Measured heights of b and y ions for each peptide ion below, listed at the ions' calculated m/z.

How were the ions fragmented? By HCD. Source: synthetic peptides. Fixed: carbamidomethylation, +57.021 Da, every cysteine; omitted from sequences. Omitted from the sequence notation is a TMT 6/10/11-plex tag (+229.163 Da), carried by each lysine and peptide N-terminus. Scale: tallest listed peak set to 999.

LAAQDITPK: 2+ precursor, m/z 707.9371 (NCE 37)
343.254[370] b1
376.276[150] y1
414.291[340] b2
473.328[999] y2
485.328[210] b3
574.376[220] y3
613.387[130] b4
687.460[180] y4
728.414[679] b5
802.487[90] y5
841.498[200] b6
930.546[60] y6
942.546[230] b7
1001.583[80] y7
1072.620[100] y8

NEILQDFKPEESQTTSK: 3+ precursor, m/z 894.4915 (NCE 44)
344.213[400] b1
376.276[240] y1
463.308[230] y2
473.256[999] b2
564.355[160] y3
586.340[500] b3
665.403[140] y4
699.424[210] b4
723.922[50] b8^2+
793.462[40] y5
796.948[20] y10^2+
827.482[70] b5
836.969[10] b10^2+
870.483[30] y11^2+
880.494[90] y6
942.509[240] b6
1009.536[50] y7
1089.578[60] b7
1138.579[20] y8
1235.632[150] y9

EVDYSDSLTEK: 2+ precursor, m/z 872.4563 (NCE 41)
359.213[949] b1
376.276[400] y1
458.281[240] b2
505.318[170] y2
573.308[999] b3
606.366[180] y3
719.450[50] y4
736.371[120] b4
806.482[120] y5
823.404[60] b5
938.430[290] b6
1008.541[40] y7
1025.463[100] b7
1138.547[20] b8
1171.604[30] y8
1286.631[10] y9

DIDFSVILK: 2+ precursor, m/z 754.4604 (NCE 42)
345.197[859] b1
376.276[739] y1
458.281[170] b2
489.360[529] y2
573.308[999] b3
602.444[320] y3
701.512[80] y4
720.377[250] b4
788.544[110] y5
807.409[440] b5
906.477[310] b6
935.613[170] y6
1019.561[160] b7
1132.645[50] b8
1163.724[60] y8